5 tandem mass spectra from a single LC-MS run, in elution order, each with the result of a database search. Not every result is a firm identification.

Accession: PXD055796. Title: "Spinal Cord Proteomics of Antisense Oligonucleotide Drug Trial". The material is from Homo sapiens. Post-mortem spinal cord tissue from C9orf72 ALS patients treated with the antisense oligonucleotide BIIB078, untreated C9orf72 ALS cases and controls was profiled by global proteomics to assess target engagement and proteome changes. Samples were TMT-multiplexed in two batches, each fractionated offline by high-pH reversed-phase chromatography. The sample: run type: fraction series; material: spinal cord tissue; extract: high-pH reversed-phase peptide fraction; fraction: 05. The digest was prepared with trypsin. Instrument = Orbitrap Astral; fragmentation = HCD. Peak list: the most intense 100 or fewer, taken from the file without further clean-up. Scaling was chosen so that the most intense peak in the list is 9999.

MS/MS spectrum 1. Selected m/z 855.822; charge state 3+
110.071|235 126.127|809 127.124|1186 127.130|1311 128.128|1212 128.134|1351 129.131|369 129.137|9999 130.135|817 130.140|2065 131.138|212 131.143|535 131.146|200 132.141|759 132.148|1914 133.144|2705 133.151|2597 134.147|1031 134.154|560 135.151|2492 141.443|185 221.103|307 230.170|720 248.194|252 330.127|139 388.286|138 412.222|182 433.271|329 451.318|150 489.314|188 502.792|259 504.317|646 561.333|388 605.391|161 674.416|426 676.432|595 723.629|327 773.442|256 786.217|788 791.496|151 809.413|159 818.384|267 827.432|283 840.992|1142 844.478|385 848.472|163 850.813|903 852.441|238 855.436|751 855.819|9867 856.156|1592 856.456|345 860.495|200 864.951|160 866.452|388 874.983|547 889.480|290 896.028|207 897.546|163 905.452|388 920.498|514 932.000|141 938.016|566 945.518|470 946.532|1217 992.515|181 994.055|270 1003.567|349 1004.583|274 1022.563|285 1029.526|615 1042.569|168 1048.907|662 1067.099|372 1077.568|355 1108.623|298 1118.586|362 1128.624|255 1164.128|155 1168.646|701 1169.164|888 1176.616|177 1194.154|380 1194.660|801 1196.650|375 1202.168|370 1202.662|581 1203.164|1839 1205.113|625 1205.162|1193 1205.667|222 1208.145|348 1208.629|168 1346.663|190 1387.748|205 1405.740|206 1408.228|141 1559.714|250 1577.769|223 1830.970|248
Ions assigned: y1 +K[TMTpro] 451.318 | y3 +GP 605.391 | y4 +A 676.432 | y6 +GD 848.472 | y7 +R 1004.583 | y7++ 502.792 | y9 +GD 1176.616 | y13++ 946.532 | y16++ +AGL 1067.099 | b2 +[TMTpro]-GA 433.271 | b3 +A 504.317 | b4 +G 561.333 | b5 +L 674.416 | b7 +P[Oxidation]G 844.478 | b14++ 945.518 | y5-H2O 773.442 | y13-NH3++ 938.016 | y14-H2O++ 994.055 | y15-H2O++ 1022.563 | parent+++ 855.819 | reporter ion 126.127 | reporter ion 127.124 | reporter ion 127.130 | reporter ion 128.128 | reporter ion 128.134 | reporter ion 129.131 | reporter ion 129.137 | reporter ion 130.135 | reporter ion 130.140 | reporter ion 131.138 | reporter ion 131.143 | reporter ion 131.146 | reporter ion 132.141 | reporter ion 132.148 | reporter ion 133.144 | reporter ion 133.151 | reporter ion 134.147 | reporter ion 134.154 | reporter ion 135.151 | parent+++ isotope 856.156
Candidate: [TMTpro]-GAAGLP[Oxidation]GP[Oxidation]K[TMTpro]GDRGDAGPK[TMTpro]
Probability correct: 75%

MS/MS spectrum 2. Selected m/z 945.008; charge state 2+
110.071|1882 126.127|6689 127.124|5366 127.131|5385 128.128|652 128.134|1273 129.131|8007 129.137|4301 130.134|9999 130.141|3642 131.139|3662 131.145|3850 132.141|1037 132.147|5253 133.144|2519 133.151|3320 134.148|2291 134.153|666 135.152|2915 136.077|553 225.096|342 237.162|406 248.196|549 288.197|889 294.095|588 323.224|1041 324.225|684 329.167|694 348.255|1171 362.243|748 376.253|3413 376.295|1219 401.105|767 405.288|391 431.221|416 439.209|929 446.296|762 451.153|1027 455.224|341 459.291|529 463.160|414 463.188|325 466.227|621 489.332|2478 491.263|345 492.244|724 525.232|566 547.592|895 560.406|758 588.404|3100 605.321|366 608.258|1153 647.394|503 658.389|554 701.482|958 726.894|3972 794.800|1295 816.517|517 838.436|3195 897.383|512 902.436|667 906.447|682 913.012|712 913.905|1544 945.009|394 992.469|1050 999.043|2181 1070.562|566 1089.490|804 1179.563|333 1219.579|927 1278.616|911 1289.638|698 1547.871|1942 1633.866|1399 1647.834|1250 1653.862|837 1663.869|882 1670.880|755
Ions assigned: y5 902.436 | b1 +[TMTpro]-A 376.253 | b2 +L 489.332 | b3 +V 588.404 | b4 +I 701.482 | b5 +D 816.517 | y5-CH4SO 838.436 | a1 348.255 | a3 560.406 | parent-CH4SO++ 913.012 | parent++ 945.009 | reporter ion 126.127 | reporter ion 127.124 | reporter ion 127.131 | reporter ion 128.128 | reporter ion 128.134 | reporter ion 129.131 | reporter ion 129.137 | reporter ion 130.134 | reporter ion 130.141 | reporter ion 131.139 | reporter ion 131.145 | reporter ion 132.141 | reporter ion 132.147 | reporter ion 133.144 | reporter ion 133.151 | reporter ion 134.148 | reporter ion 134.153 | reporter ion 135.152
Candidate: [TMTpro]-ALVIDNGSGM[Oxidation]C[Carbamidomethyl]K[TMTpro]
Probability correct: 99%
Modifications: a TMTpro tag on the N-terminus, oxidation on M10, carbamidomethylation on C11 and a TMTpro tag on K12 | Theoretical neutral mass: 1888.0044 Da

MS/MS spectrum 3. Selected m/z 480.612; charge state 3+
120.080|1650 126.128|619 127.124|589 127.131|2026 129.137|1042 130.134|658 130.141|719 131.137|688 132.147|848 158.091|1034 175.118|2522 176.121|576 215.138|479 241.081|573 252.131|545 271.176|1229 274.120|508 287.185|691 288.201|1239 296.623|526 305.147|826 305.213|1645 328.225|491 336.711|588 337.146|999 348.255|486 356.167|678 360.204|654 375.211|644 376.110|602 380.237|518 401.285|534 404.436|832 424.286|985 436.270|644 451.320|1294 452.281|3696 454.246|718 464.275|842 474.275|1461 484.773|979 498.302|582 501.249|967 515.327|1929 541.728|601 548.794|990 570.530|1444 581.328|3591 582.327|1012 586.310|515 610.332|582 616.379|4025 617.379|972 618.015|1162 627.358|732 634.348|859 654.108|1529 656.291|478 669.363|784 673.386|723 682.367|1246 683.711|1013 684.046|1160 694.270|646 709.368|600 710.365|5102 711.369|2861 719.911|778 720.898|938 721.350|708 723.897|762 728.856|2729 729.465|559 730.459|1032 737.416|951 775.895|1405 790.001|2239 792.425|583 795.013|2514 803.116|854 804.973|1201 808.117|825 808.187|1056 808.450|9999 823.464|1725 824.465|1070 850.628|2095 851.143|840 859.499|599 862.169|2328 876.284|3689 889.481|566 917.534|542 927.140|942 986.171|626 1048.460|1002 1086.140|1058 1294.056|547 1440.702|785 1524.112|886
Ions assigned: y1 +R 175.118 | y2 +I 288.201 | y3 +L 401.285 | y4 +N 515.327 | y5 +T 616.379 | y6 +L 729.465 | b1 +[TMTpro]-F 452.281 | b2 +E 581.328 | b3 +E 710.365 | y1-NH3 158.091 | y2-NH3 271.176 | y4-NH3 498.302 | a1 424.286 | a3 682.367 | parent-H2O+++ 474.275 | parent++ 719.911 | imm(F) 120.080 | tag ion 305.213 | reporter ion 126.128 | reporter ion 127.124 | reporter ion 127.131 | reporter ion 129.137 | reporter ion 130.134 | reporter ion 130.141 | reporter ion 131.137 | reporter ion 132.147 | y1 isotope 176.121 | b2 isotope 582.327 | y5 isotope 617.379 | b3 isotope 711.369
Candidate: [TMTpro]-FEELTNLIR at M+1
Probability correct: 99%
Modifications: a TMTpro tag on the N-terminus | Theoretical neutral mass: 1437.8152 Da

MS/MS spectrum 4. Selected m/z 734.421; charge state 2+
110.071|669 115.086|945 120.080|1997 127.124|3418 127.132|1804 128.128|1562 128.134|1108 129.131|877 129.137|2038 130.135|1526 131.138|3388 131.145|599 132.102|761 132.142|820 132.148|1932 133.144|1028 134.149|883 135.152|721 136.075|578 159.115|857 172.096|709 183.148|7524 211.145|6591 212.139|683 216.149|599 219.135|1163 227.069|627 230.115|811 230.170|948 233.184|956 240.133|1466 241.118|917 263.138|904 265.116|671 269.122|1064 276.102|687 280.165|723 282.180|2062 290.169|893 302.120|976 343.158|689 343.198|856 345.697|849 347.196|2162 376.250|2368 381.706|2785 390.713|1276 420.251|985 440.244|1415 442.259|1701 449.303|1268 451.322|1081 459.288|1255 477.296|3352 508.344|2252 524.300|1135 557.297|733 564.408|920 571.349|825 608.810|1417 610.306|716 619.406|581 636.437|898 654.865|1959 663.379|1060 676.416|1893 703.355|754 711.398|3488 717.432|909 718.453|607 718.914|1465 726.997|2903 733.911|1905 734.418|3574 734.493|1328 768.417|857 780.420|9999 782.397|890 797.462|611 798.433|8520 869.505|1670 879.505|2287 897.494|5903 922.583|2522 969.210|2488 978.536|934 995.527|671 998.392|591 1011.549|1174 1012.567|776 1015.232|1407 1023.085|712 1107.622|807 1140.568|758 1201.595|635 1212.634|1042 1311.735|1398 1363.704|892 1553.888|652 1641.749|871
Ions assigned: y2 +SI 219.135 | y3 +A 290.169 | y6 +PLA 571.349 | b1 +[TMTpro]-A 376.250 | b2 +T 477.296 | b4 +FS 711.398 | b5 +S 798.433 | b6 +V 897.494 | b8 +PL 1107.622 | y4-H2O 343.198 | b2-H2O 459.288 | b5-H2O 780.420 | b6-H2O 879.505 | a2 449.303 | a6 869.505 | parent++ 734.418 | int. PLA 282.180 | imm(F) 120.080 | reporter ion 127.124 | reporter ion 127.132 | reporter ion 128.128 | reporter ion 128.134 | reporter ion 129.131 | reporter ion 129.137 | reporter ion 130.135 | reporter ion 131.138 | reporter ion 131.145 | reporter ion 132.142 | reporter ion 132.148 | reporter ion 133.144 | reporter ion 134.149 | reporter ion 135.152
Candidate: [TMTpro]-ATFSSVPLAASI
Probability correct: 99%
Modifications: a TMTpro tag on the N-terminus | Theoretical neutral mass: 1466.8305 Da

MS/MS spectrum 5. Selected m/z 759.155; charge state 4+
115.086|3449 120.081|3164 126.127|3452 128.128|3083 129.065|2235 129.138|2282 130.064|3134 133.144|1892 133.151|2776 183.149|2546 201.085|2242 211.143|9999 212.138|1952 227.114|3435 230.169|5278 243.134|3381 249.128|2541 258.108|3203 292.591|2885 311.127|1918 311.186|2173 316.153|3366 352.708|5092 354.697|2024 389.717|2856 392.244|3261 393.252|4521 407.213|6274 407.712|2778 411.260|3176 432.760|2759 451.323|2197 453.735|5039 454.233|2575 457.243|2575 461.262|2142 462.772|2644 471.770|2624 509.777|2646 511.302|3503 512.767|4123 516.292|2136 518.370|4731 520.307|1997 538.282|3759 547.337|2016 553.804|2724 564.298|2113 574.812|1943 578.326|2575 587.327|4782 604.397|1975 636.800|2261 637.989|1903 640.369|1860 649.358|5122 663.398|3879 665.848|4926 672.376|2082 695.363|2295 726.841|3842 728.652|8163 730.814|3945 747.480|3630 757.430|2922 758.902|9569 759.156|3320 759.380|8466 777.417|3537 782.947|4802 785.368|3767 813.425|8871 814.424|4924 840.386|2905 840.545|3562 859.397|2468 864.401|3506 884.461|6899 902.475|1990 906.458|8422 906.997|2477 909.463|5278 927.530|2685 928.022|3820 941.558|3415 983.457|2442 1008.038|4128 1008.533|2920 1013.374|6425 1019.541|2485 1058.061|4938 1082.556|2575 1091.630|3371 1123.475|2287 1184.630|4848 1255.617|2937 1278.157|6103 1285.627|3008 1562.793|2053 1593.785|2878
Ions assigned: y4 516.292 | y5 +A 587.327 | y7 +PE 813.425 | y7++ 407.213 | y8 +A 884.461 | y14 1562.793 | b1 +[TMTpro]-S 392.244 | b2 +W 578.326 | b3 +A 649.358 | b4 +Q 777.417 | b5 +E 906.458 | b6 +L 1019.541 | parent++++ 758.902 | imm(F) 120.081 | reporter ion 126.127 | reporter ion 128.128 | reporter ion 129.138 | reporter ion 133.144 | reporter ion 133.151 | y7++ isotope 407.712 | parent++++ isotope 759.156 | y7 isotope 814.424
Candidate: [TMTpro]-SWAQELGAPIISIDYSLAPEAPFPR at M+1
Probability correct: 90%
Modifications: a TMTpro tag on the N-terminus | Theoretical neutral mass: 3031.5980 Da